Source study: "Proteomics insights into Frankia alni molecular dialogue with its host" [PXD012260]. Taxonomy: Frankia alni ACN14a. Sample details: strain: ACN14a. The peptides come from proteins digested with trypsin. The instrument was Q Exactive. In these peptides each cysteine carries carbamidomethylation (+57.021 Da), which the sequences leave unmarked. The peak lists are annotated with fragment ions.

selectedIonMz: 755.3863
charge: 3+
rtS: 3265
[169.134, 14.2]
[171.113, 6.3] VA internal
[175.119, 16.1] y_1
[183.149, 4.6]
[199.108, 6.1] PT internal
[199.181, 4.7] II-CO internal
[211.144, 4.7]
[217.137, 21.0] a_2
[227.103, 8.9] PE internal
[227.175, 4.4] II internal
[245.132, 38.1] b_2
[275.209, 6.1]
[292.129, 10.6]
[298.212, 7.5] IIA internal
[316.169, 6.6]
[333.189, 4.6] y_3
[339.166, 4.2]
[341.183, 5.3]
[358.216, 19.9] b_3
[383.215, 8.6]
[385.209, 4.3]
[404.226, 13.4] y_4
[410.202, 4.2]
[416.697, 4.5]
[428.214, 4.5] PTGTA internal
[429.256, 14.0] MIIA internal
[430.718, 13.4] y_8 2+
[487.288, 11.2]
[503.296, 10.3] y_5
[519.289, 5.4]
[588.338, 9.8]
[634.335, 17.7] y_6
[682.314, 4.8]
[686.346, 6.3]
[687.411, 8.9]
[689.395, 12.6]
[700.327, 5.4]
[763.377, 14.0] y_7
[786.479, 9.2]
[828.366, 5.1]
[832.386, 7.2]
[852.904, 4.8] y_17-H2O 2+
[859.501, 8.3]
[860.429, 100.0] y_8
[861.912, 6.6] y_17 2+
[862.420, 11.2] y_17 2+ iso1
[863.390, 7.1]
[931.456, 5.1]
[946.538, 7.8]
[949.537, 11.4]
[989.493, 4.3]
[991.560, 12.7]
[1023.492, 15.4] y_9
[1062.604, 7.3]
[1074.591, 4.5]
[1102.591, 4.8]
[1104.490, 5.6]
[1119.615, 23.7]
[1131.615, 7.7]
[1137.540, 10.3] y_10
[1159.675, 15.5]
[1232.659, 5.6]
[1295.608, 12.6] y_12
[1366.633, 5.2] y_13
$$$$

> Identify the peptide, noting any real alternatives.
LMIIAPTGTAGTNYPEMVASAR
Assignment confidence: 99%
Could also be: none close
Probably mixed in: M(ox)QIADSVAVVTGGASGLGLATATR (3+), giving y_5 519.289, y_7 689.395, b_8 832.386, y_9 859.501, b_9 931.456, y_10 946.538, y_12 1074.591, y_13 1131.615, y_14 1232.659